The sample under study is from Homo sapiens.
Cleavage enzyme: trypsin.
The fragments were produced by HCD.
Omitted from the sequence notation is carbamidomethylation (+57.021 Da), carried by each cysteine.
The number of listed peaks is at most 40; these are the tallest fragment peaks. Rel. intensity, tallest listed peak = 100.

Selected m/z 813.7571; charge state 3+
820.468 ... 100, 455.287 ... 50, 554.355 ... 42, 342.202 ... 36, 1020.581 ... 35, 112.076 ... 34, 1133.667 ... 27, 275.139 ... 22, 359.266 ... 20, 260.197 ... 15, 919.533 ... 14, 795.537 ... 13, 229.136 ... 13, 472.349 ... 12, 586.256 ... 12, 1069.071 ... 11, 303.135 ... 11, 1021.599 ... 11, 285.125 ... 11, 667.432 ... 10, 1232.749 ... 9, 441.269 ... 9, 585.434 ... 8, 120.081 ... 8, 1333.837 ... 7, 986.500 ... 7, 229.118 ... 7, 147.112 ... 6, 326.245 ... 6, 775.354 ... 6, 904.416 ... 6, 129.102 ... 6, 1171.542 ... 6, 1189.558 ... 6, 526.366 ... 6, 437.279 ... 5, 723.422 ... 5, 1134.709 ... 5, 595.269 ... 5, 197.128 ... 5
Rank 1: (ac)-PYPNNFETTTVITVPTGYRVK, 0.90
Error: +0.5 ppm; Matched intensity: 50%; Bonds covered: 9 of 20; From protein: Complement C1r subcomponent (C1R, P00736); Protein positions: 37-57; Precursor neutral mass: 2438.249 Da; Order taken from the database: P1-Y2, P3-F6, E7-T10, T16-V20
Assigned peaks:
820.468,y7
1020.581,y9
112.076,a1
1133.667,y10
275.139,a2
919.533,y8
1069.071,y19²⁺
303.135,b2
285.125,b2-H2O
1232.749,y11
120.081,Imm-F
147.112,y1
775.354,b6
129.102,y1-H2O
723.422,y6
197.128,internal VP